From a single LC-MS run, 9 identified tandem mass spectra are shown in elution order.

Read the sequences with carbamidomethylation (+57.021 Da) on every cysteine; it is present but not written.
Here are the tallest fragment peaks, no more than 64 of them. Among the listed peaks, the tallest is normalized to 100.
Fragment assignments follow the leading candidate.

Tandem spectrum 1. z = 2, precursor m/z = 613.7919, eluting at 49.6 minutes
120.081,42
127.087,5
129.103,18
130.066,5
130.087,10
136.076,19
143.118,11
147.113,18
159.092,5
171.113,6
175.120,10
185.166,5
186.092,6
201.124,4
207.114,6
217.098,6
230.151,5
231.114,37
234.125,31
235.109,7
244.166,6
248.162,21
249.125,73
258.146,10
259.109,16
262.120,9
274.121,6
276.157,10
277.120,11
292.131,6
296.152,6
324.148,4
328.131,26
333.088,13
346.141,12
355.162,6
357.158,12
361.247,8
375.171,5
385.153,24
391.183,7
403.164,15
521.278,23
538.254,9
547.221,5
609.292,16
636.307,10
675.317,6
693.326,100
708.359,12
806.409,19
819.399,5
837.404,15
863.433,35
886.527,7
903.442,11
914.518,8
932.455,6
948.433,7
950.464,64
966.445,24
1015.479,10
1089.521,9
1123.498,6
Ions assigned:
* 120.081 = immonium F
* 129.103 = y_1-H2O
* 130.087 = y_1-NH3
* 143.118 = internal GL-CO
* 147.113 = y_1
* 171.113 = internal GL
* 207.114 = internal FS-CO
* 217.098 = internal FS-H2O
* 230.151 = y_2-H2O
* 235.109 = internal FS
* 248.162 = y_2
* 249.125 = a_2
* 258.146 = internal SGL
* 259.109 = b_2-H2O
* 274.121 = internal CL
* 277.120 = b_2
* 292.131 = internal FSG
* 333.088 = internal GDC
* 346.141 = b_3-H2O
* 357.158 = internal CLT-H2O
* 361.247 = y_3
* 375.171 = internal CLT
* 403.164 = b_4-H2O
* 521.278 = y_4
* 636.307 = y_5
* 675.317 = y_6-H2O
* 693.326 = y_6
* 806.409 = y_7
* 863.433 = y_8
* 932.455 = y_9-H2O
* 950.464 = y_9
Likeliest peptide: EFSGLGDCLTK (99%)
Error: +3.6 ppm
Taxon: Zalophus californianus
Likely interfering peptide: NFEEVAFDEK, 2+, precursor 614.29. Ions: b_2 262.120, y_2 276.157, y_3 391.183, y_4 538.254, y_5 609.292, y_6 708.359, y_7 837.404, y_8 966.445

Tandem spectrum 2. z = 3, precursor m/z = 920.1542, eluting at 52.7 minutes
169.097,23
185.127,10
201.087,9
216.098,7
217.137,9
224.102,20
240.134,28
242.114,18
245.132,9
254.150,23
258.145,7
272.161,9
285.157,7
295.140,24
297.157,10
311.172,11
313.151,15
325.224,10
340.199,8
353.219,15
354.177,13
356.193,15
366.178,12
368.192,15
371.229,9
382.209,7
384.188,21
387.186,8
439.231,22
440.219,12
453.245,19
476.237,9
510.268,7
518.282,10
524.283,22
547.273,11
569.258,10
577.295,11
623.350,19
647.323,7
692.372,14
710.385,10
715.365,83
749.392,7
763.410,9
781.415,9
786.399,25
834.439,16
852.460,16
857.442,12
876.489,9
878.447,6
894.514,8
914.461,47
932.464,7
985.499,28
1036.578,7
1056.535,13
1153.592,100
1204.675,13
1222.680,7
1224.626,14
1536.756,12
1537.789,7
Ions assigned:
* 169.097 = internal PA
* 185.127 = b_2
* 201.087 = internal AE
* 216.098 = internal GSA
* 224.102 = internal PGS-H2O
* 240.134 = internal AAP
* 242.114 = internal PGS
* 254.150 = b_3-H2O
* 258.145 = y_2-H2O
* 272.161 = b_3
* 285.157 = internal GGAV
* 297.157 = internal AAPG
* 311.172 = internal AAPA
* 313.151 = internal APGS
* 353.219 = b_4-H2O
* 354.177 = internal PAGGA
* 368.192 = internal PAAGA
* 371.229 = b_4
* 384.188 = internal PGSAA
* 387.186 = y_3-H2O
* 439.231 = internal PAAGAA
* 453.245 = internal PAGGAV
* 476.237 = y_4
* 547.273 = y_5
* 569.258 = internal PAAAEE
* 577.295 = y_13²⁺
* 715.365 = y_7
* 786.399 = y_8
* 857.442 = y_9
* 876.489 = b_11-H2O
* 894.514 = b_11
* 914.461 = y_10
* 985.499 = y_11
* 1056.535 = y_12
* 1153.592 = y_13
* 1204.675 = b_15-H2O
* 1222.680 = b_15
* 1224.626 = y_14
* 1536.756 = y_18
Likeliest peptide: LASVPAGGAVAVSAAPGSAAPAAGAAPAAAEEK (90%)
Error: +4.0 ppm
Taxon: Zalophus californianus

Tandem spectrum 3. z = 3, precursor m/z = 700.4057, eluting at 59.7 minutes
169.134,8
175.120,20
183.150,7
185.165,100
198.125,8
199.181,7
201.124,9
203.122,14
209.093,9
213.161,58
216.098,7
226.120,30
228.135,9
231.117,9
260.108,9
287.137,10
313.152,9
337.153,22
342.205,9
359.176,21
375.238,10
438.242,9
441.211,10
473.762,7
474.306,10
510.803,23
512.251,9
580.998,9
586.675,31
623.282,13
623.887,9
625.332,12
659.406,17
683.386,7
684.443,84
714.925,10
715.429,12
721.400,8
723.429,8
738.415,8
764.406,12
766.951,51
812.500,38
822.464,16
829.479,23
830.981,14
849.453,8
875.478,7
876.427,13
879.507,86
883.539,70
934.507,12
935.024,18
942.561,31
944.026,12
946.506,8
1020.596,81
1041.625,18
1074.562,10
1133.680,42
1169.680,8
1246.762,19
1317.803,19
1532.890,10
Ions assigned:
* 175.120 = y_1
* 185.165 = a_2
* 198.125 = internal PQ-CO
* 201.124 = internal SI
* 213.161 = b_2
* 216.098 = internal QS
* 226.120 = internal PQ
* 287.137 = internal SQA
* 313.152 = internal PQS
* 342.205 = b_3
* 375.238 = y_3
* 441.211 = internal PQSQ
* 474.306 = y_4
* 510.803 = y_9²⁺
* 512.251 = internal PQSQA
* 586.675 = y_16³⁺
* 623.887 = y_11²⁺
* 625.332 = internal PQSQAL
* 659.406 = y_12²⁺
* 684.443 = y_6
* 714.925 = y_13-NH3²⁺
* 715.429 = y_13-NH3²⁺ M+1
* 723.429 = y_13²⁺
* 766.951 = y_14²⁺
* 812.500 = y_7
* 822.464 = y_15-NH3²⁺
* 830.981 = y_15²⁺
* 879.507 = y_16²⁺
* 883.539 = y_8
* 935.024 = y_17-H2O²⁺
* 944.026 = y_17²⁺
* 1020.596 = y_9
* 1133.680 = y_10
* 1246.762 = y_11
* 1317.803 = y_12
* 1532.890 = y_14
Likeliest peptide: LVEPQSQALLHAQPIVSIR (99%)
Error: +2.6 ppm
Taxon: Zalophus californianus

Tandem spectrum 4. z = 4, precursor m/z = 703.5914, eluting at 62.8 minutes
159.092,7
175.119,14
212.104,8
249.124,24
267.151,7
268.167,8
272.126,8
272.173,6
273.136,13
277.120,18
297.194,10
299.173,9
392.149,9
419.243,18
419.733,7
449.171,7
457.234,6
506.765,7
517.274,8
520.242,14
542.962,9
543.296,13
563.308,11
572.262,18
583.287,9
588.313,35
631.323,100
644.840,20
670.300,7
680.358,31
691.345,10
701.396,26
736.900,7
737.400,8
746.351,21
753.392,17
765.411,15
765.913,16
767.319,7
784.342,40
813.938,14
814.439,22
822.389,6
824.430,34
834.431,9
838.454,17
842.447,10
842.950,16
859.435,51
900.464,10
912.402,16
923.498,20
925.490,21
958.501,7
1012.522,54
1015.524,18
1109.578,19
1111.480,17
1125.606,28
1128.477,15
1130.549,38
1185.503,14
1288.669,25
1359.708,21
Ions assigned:
* 159.092 = immonium W
* 175.119 = y_1
* 212.104 = internal GPG
* 268.167 = internal PGL
* 273.136 = a_2
* 299.173 = internal IAN
* 419.733 = y_7²⁺
* 457.234 = b_3
* 506.765 = y_9²⁺
* 517.274 = y_4
* 542.962 = y_15³⁺
* 543.296 = y_15³⁺ M+1
* 563.308 = y_10²⁺
* 572.262 = b_4
* 588.313 = y_5
* 644.840 = y_11²⁺
* 680.358 = y_12²⁺
* 701.396 = y_6
* 736.900 = y_13²⁺
* 737.400 = y_13²⁺ M+1
* 765.411 = y_14²⁺
* 765.913 = y_14²⁺ M+1
* 767.319 = b_6-NH3
* 784.342 = b_6
* 813.938 = y_15²⁺
* 814.439 = y_15²⁺ M+1
* 838.454 = y_7
* 842.447 = y_16²⁺
* 842.950 = y_16²⁺ M+1
* 912.402 = b_7
* 925.490 = y_8
* 1012.522 = y_9
* 1125.606 = y_10
* 1128.477 = b_9
* 1185.503 = b_10
* 1288.669 = y_11
* 1359.708 = y_12
Likeliest peptide: NWRDPDQTDGPGLAYLSSHIANVER (99%)
Error: -0.3 ppm
Taxon: Zalophus californianus

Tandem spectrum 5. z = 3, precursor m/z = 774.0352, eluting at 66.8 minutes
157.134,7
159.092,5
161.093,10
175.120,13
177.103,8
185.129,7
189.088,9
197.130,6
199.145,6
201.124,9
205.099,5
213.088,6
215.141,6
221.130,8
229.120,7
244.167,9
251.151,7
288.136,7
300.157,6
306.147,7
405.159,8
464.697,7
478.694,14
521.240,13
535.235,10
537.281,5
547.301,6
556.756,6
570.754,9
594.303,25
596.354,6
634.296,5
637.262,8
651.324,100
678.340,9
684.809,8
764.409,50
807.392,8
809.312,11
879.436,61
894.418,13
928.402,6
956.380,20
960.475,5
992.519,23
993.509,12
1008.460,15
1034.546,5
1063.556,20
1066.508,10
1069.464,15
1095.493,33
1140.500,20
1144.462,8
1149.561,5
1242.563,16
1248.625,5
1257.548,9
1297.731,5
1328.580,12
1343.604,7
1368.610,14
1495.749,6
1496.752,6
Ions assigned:
* 157.134 = internal LA-CO
* 161.093 = a_2
* 175.120 = y_1
* 185.129 = internal LA
* 189.088 = b_2
* 201.124 = internal LD-CO
* 213.088 = internal PD
* 229.120 = internal LD
* 300.157 = internal ALD
* 537.281 = y_4
* 594.303 = y_5
* 634.296 = y_6-NH3
* 637.262 = internal PDGTEH
* 651.324 = y_6
* 764.409 = y_7
* 879.436 = y_8
* 960.475 = y_18²⁺
* 992.519 = y_9
* 1063.556 = y_10
* 1066.508 = y_20²⁺
* 1144.462 = b_11
* 1257.548 = b_12
* 1328.580 = b_13
* 1495.749 = y_14
* 1496.752 = y_14 M+1
Likeliest peptide: STPDGTEHGDFLALDLGGTNFR (99%)
Error: +3.0 ppm
Taxon: Zalophus californianus

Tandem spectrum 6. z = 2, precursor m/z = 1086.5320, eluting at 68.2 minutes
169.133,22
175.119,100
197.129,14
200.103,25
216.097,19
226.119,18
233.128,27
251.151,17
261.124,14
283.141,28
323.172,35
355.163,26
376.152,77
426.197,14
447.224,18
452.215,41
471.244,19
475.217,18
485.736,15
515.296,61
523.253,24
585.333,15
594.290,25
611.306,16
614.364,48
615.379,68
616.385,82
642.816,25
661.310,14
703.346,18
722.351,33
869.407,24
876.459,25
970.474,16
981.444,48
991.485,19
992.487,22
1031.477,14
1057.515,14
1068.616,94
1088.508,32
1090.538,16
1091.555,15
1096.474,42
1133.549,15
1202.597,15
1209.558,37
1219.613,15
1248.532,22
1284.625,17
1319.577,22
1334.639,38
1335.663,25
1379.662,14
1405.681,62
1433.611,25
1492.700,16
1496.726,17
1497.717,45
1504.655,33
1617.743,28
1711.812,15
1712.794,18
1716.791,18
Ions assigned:
* 175.119 = y_1
* 661.310 = y_5
* 1031.477 = y_8
* 1088.508 = y_9
* 1248.532 = y_10
* 1319.577 = y_11
* 1433.611 = y_12
* 1504.655 = y_13
* 1617.743 = y_14
* 1716.791 = y_15
Likeliest peptide: EVGGIVLANACGPCIGQWDR (90%)
Error: +11.2 ppm
Taxon: Zalophus californianus
Likely interfering peptide: AQPYDVYDQVDFDVPVGSR, 2+, precursor 1085.52. Ions: b_2 200.103, y_5 515.296, y_6 614.364, y_8 876.459, y_9 991.485

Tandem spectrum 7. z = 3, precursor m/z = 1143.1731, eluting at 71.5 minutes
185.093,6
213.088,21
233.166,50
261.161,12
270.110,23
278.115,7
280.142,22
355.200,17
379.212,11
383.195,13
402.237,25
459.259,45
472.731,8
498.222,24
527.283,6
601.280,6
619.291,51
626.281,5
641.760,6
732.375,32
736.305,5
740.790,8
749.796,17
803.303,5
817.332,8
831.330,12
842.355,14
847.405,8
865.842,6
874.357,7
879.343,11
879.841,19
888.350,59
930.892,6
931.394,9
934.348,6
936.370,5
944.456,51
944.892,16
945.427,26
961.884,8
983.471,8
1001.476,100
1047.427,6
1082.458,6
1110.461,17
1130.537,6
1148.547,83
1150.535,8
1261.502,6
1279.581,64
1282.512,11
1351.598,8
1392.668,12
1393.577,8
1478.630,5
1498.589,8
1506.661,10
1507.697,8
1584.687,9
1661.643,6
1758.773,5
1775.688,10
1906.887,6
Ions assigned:
* 185.093 = internal PD-CO
* 213.088 = internal PD
* 233.166 = a_2
* 261.161 = b_2
* 270.110 = internal PDG
* 278.115 = internal YN
* 383.195 = internal PDGL
* 402.237 = y_4
* 459.259 = y_5
* 472.731 = y_9²⁺
* 498.222 = internal PDGLD
* 601.280 = y_6-H2O
* 619.291 = y_6
* 626.281 = internal PDGLDQ
* 732.375 = y_7
* 847.405 = y_8
* 944.456 = y_9
* 983.471 = y_10-H2O
* 1001.476 = y_10
* 1130.537 = y_11-H2O
* 1148.547 = y_11
* 1279.581 = y_12
* 1392.668 = y_13
Likeliest peptide: LFPDGLDQTDMHGDSEYNIMFGPDICGPGTK (90%)
Error: +3.8 ppm
Taxon: Zalophus californianus

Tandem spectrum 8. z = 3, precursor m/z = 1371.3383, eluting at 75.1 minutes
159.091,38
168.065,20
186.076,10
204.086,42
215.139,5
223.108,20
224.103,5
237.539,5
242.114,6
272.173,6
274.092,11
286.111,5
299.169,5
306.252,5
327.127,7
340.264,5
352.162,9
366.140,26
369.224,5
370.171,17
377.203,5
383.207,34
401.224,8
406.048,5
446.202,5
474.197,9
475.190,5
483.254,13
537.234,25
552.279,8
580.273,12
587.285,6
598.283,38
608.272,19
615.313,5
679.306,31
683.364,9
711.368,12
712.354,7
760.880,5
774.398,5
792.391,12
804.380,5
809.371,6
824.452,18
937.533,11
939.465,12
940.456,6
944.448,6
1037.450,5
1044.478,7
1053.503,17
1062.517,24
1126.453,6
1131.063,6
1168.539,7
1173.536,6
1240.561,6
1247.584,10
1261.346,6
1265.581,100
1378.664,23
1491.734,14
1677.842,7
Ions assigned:
* 223.108 = a_2
* 224.103 = internal PGS-H2O
* 242.114 = internal PGS
* 299.169 = internal GQL
* 327.127 = internal PDN
* 370.171 = internal PGSQ
* 377.203 = y_3
* 474.197 = b_5-H2O
* 483.254 = internal PGSQL
* 537.234 = y_4
* 587.285 = internal PDNFI
* 598.283 = internal PGSQLD
* 608.272 = y_5
* 679.306 = y_6
* 792.391 = y_7
* 939.465 = y_8
* 1053.503 = y_9
* 1168.539 = y_10
* 1240.561 = y_22-NH3²⁺
* 1247.584 = y_11-H2O
* 1265.581 = y_11
* 1378.664 = y_12
* 1491.734 = y_13
Likeliest peptide: SYPGSQLDILIDQGKDDQFLSDGQLLPDNFIAACTEK (90%)
Error: +4.8 ppm
Taxon: Zalophus californianus

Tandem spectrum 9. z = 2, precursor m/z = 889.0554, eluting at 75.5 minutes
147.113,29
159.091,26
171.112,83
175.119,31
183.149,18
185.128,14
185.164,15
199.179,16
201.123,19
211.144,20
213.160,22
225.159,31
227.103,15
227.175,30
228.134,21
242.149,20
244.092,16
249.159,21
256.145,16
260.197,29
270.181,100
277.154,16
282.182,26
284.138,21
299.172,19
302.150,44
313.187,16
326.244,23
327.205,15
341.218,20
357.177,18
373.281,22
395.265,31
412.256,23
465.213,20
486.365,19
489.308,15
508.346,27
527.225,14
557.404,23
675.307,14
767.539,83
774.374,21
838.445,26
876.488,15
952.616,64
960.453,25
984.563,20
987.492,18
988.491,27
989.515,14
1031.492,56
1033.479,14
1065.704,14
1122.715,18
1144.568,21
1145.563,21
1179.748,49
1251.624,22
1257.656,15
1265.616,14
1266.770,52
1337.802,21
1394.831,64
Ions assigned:
* 147.113 = y_1
* 171.112 = b_2
* 228.134 = internal GGI
* 242.149 = internal LGA
* 260.197 = y_2
* 270.181 = b_3
* 282.182 = internal PLA
* 299.172 = internal IGQ
* 341.218 = internal AVLG
* 373.281 = y_3
* 395.265 = internal PLAL
* 486.365 = y_4
* 508.346 = internal PLALL
* 557.404 = y_5
* 767.539 = y_7
* 952.616 = y_9
* 1065.704 = y_10
* 1122.715 = y_11
* 1179.748 = y_12
* 1266.770 = y_13
* 1337.802 = y_14
* 1394.831 = y_15
Likeliest peptide: VAVLGASGGIGQPLALLLK (99%)
Error: +5.0 ppm

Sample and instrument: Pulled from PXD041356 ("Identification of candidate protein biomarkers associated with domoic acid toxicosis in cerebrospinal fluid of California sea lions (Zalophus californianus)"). Biological source: Zalophus californianus. Sample conditions: material: cerebrospinal fluid; setting: stranded animals in rehabilitation, collected post-mortem. Digestion of the proteins employed trypsin. Data were collected on Orbitrap Fusion Lumos.